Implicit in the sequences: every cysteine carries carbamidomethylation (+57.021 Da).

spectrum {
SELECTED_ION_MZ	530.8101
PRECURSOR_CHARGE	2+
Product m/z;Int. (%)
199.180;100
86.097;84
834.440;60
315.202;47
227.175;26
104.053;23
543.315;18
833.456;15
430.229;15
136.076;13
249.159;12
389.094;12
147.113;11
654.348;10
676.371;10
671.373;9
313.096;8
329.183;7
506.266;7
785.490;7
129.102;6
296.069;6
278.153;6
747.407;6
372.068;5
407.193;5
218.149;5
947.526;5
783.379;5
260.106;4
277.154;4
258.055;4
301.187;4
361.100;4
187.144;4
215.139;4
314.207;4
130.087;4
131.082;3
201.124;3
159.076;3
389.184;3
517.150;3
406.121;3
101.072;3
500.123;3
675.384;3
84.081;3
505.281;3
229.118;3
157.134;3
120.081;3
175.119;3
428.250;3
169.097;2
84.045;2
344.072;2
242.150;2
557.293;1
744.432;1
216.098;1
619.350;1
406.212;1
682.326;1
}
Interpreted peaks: 84.08 imm. K-NH3, 86.10 imm. L/I, 104.05 imm. M, 129.10 y1-H2O, 130.09 y1-NH3, 131.08 int(SA-CO), 147.11 y1, 159.08 int(SA), 199.18 a2, 201.12 int(IS), 216.10 int(SAG), 227.18 b2, 229.12 int(VQ(+0.98)), 242.15 int(AGI), 278.15 y2, 314.21 b3, 329.18 int(ISAG), 389.18 y3-H2O, 407.19 y3, 506.27 y4, 619.35 y5, 676.37 y6, 747.41 y7, 834.44 y8, 947.53 y9
Proposed sequence: LISAGIVQ(+0.98)MK
P(correct): 98%
Could also be: n/a
PTMs: deamidation on Q8
Theoretical neutral mass: 1059.5998 Da
Precursor error: +5.5 ppm
Matched intensity: 60%
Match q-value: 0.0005
Neutral mass: 1059.606 Da

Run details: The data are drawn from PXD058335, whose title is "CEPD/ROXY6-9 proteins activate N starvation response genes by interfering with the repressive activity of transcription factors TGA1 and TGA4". Sample source (organism): Arabidopsis thaliana. Conditions of this sample: strain: Col-0; material: root; treatment: biotin 150 µM, 1 h; extract: streptavidin pull-down of biotinylated proteins. Protein cleavage by trypsin. Source instrument: Q Exactive HF. Fragment m/z values are singly charged equivalents where a charge could be assigned, and as recorded otherwise.